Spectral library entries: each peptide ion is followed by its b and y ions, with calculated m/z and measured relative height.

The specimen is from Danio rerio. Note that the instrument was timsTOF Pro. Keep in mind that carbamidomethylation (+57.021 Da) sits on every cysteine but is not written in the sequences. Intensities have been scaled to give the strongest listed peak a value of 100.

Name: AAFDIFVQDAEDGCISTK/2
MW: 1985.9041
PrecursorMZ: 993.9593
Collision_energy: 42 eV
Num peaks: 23
248.160 14 y2+
290.150 23 b3+
335.193 32 y3+
405.177 83 b4+
448.277 66 y4+
518.261 100 b5+
608.307 21 y5+
665.329 96 y6+
665.329 94 b6+
764.398 66 b7+
780.356 19 y7+
892.456 29 b8+
909.398 30 y8+
980.435 19 y9+
1007.483 16 b9+
1078.520 7 b10+
1095.462 22 y10+
1207.563 28 b11+
1223.521 29 y11+
1322.589 20 y12+
1322.590 15 b12+
1379.611 7 b13+
1469.658 7 y13+

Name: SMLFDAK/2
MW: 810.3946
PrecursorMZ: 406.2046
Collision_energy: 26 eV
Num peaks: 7
218.150 15 y2+
219.080 23 b2+
332.164 5 b3+
333.177 17 y3+
480.245 100 y4+
593.329 56 y5+
724.370 9 y6+

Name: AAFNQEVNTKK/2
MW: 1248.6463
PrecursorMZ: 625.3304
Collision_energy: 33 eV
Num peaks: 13
275.208 32 y2+
290.150 31 b3+
376.255 47 y3+
404.193 9 b4+
490.298 86 y4+
532.251 17 b5+
589.367 65 y5+
661.294 39 b6+
718.409 100 y6+
760.362 20 b7+
846.468 54 y7+
960.511 71 y8+
1107.579 23 y9+

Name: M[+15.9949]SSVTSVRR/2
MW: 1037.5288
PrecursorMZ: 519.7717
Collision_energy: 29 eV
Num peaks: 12
235.075 30 b2+
322.107 23 b3+
331.220 48 y2+
421.175 10 b4+
430.288 87 y3+
517.320 100 y4+
522.223 19 b5+
618.368 96 y5+
717.437 85 y6+
804.469 39 y7+
864.424 29 b8+
891.501 20 y8+

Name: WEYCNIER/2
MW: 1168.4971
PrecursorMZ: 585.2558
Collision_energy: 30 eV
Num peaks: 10
304.162 55 y2+
316.129 47 b2+
417.246 17 y3+
479.193 10 b3+
531.289 17 y4+
691.319 45 y5+
753.266 7 b5+
854.383 100 y6+
866.350 39 b6+
983.425 30 y7+

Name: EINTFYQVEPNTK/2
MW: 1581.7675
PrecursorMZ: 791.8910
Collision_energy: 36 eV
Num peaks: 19
243.134 24 b2+
248.160 57 y2+
357.177 48 b3+
362.203 50 y3+
458.225 43 b4+
459.256 100 y4+
588.299 62 y5+
605.293 37 b5+
687.367 76 y6+
768.356 12 b6+
815.426 40 y7+
896.415 23 b7+
978.489 58 y8+
995.483 27 b8+
1124.526 30 b9+
1125.557 34 y9+
1221.579 45 b10+
1226.605 37 y10+
1340.648 29 y11+

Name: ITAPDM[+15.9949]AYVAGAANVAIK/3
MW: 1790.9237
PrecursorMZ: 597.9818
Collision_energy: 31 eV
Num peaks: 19
260.197 10 y2+
331.234 78 y3+
407.743 24 y9++
430.302 4 y4+
498.256 27 b5+
544.345 32 y5+
615.382 38 y6+
645.291 28 b6+
647.845 22 y13++
686.420 6 y7+
716.328 47 b7+
743.441 100 y8+
753.885 23 y15++
789.403 15 y16++
814.478 50 y9+
879.392 26 b8+
913.547 12 y10+
978.460 6 b9+
1106.519 6 b11+

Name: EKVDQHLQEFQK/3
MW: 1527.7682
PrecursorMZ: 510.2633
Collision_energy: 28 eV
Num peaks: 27
258.145 31 b2+
275.171 13 y2+
340.174 40 y5++
357.213 30 b3+
369.182 32 b6++
396.716 36 y6++
422.240 58 y3+
425.725 42 b7++
465.246 38 y7++
472.240 6 b4+
489.754 55 b8++
529.275 31 y8++
551.282 100 y4+
554.275 29 b9++
586.788 73 y9++
600.299 21 b5+
627.809 38 b10++
636.323 76 y10++
679.341 72 y5+
691.839 25 b11++
700.370 34 y11++
737.358 46 b6+
792.425 40 y6+
850.442 15 b7+
929.484 8 y7+
1107.543 14 b9+
1172.569 23 y9+

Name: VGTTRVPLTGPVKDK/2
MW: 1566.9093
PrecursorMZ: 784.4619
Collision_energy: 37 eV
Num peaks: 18
262.140 15 y2+
390.235 100 y3+
489.303 57 y4+
515.294 78 b5+
586.356 37 y5+
614.362 42 b6+
643.377 15 y6+
711.415 67 b7+
744.425 42 y7+
824.499 37 b8+
857.509 50 y8+
925.547 60 b9+
954.562 37 y9+
982.568 37 b10+
1079.621 43 b11+
1178.689 58 b12+
1306.784 92 b13+
1421.811 35 b14+